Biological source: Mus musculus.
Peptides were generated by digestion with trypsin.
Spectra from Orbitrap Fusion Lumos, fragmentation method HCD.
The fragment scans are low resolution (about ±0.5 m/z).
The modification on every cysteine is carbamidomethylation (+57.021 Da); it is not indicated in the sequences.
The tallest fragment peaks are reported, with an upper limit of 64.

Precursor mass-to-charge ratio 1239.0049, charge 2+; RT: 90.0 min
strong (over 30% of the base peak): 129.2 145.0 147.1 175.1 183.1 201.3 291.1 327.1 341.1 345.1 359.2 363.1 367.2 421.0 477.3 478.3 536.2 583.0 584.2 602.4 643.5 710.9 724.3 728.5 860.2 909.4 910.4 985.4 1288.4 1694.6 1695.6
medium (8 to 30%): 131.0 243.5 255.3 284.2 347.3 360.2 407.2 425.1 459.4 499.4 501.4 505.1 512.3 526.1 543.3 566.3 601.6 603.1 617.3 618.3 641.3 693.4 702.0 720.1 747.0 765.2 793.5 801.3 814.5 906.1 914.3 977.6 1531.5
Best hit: GSITCTYYGWSDTPSCYDSTR
Conf.: near certain, 99%
Mods: only the fixed ones | Elemental formula: C105H149N27O39S2 | Precursor mass error: +0.2 ppm | Cleavages seen: 11 of 20 | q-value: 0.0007 | Protein: BC026782 protein (Cfhr2, Q8R0I8) | Organism: Mus musculus | Observed mass: 2475.995 Da
Peak identities:
363.1,y3
985.4,y8
1694.6,y14
1288.4,y11
341.1,b4-H2O
478.3,y4
359.2,b4
1695.6,y14 iso1
175.1,y1
145.0,b2
1531.5,y13
641.3,y5
765.2,b7-H2O
801.3,y6